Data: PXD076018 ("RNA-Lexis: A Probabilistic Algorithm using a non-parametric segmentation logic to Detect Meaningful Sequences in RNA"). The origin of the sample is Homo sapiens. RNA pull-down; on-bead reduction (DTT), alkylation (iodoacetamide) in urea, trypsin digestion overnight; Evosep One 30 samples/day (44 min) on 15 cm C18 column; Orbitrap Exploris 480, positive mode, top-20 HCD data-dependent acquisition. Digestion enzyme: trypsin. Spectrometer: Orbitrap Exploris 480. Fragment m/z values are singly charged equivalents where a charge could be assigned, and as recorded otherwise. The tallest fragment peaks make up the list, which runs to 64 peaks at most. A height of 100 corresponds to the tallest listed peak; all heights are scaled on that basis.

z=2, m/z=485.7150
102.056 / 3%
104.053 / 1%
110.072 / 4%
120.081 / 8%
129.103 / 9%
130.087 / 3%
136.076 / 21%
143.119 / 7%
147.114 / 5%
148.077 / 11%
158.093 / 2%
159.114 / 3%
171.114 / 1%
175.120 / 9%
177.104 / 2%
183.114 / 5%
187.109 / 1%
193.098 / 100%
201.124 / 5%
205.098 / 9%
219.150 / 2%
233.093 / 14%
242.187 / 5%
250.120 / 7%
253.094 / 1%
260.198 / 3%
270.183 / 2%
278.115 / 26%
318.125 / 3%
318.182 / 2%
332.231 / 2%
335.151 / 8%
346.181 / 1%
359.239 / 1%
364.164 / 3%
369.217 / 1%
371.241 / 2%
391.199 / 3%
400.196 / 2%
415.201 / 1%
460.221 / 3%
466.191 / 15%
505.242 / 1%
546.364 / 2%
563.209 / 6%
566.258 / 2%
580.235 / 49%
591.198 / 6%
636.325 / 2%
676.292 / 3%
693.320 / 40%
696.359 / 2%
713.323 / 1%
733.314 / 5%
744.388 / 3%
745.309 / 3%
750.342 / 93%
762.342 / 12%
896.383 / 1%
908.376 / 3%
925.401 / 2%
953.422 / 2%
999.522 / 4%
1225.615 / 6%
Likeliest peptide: (cam)-YGLNMC(cam)R
Confidence in the match: strong
Mods: carbamidomethylation on the N-terminus and carbamidomethylation on C6
Calculated mass: 969.4161 Da
Mass error: -0.6 ppm
Backbone bonds with an ion: 6 of 6
Protein match: Small ribosomal subunit protein uS14 (RPS29, P62273)
Organism: Homo sapiens
Order not shown by the fragments: none
Marked peaks:
y1	175.120
y2	335.151
y3	466.191
y4	580.235
y5	693.320
y6	750.342
b2	278.115
b3	391.199
b4	505.242
y1-NH3	158.093
y2-NH3	318.125
y4-NH3	563.209
y5-NH3	676.292
y6-NH3	733.314
a1	193.098
a2	250.120
internal-GL-CO	143.119
internal-GL	171.114
immonium M	104.053
immonium Y	136.076